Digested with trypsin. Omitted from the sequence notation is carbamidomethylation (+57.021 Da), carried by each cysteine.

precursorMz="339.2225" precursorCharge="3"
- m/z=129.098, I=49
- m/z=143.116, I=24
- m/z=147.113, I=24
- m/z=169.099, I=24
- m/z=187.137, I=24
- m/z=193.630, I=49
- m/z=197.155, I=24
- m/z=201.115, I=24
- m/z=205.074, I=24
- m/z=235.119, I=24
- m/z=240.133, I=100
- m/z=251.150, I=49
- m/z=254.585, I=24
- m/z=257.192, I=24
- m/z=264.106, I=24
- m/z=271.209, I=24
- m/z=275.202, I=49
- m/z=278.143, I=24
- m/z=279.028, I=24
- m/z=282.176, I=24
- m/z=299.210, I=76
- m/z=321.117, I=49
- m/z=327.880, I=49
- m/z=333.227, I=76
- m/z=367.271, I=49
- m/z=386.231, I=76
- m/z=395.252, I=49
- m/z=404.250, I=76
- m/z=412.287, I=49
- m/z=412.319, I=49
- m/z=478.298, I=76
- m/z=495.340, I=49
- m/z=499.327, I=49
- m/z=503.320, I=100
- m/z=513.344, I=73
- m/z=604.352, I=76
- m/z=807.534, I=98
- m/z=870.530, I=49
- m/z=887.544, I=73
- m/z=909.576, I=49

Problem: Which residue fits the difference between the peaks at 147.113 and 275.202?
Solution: The gap amounts to 128.089; the matching residue is lysine (K) at residue mass 128.095.

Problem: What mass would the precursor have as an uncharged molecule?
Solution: It comes to 1014.646 Da, via (m/z − 1.00728) × 3.

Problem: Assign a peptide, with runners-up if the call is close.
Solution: KGLLTVEKK
Estimated confidence: very high, 99%

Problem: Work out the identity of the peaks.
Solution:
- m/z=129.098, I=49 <?>
- m/z=143.116, I=24 <?>
- m/z=147.113, I=24 <y1>
- m/z=169.099, I=24 <b2-NH3>
- m/z=187.137, I=24 <?>
- m/z=193.630, I=49 <y3-H2O^2>
- m/z=197.155, I=24 <?>
- m/z=201.115, I=24 <?>
- m/z=205.074, I=24 <?>
- m/z=235.119, I=24 <?>
- m/z=240.133, I=100 <?>
- m/z=251.150, I=49 <?>
- m/z=254.585, I=24 <?>
- m/z=257.192, I=24 <y2-H2O>
- m/z=264.106, I=24 <?>
- m/z=271.209, I=24 <a3>
- m/z=275.202, I=49 <y2>
- m/z=278.143, I=24 <?>
- m/z=279.028, I=24 <?>
- m/z=282.176, I=24 <b3-NH3>
- m/z=299.210, I=76 <b3>
- m/z=321.117, I=49 <?>
- m/z=327.880, I=49 <?>
- m/z=333.227, I=76 <parent-H2O^3>
- m/z=367.271, I=49 <?>
- m/z=386.231, I=76 <y3-H2O>
- m/z=395.252, I=49 <b4-NH3>
- m/z=404.250, I=76 <y3>
- m/z=412.287, I=49 <b4>
- m/z=412.319, I=49 <?>
- m/z=478.298, I=76 <?>
- m/z=495.340, I=49 <b5-H2O>
- m/z=499.327, I=49 <?>
- m/z=503.320, I=100 <y4>
- m/z=513.344, I=73 <b5>
- m/z=604.352, I=76 <y5>
- m/z=807.534, I=98 <?>
- m/z=870.530, I=49 <y8-NH3>
- m/z=887.544, I=73 <y8>
- m/z=909.576, I=49 <?>

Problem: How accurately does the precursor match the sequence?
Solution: Computed m/z 339.2219, giving +1.9 ppm error.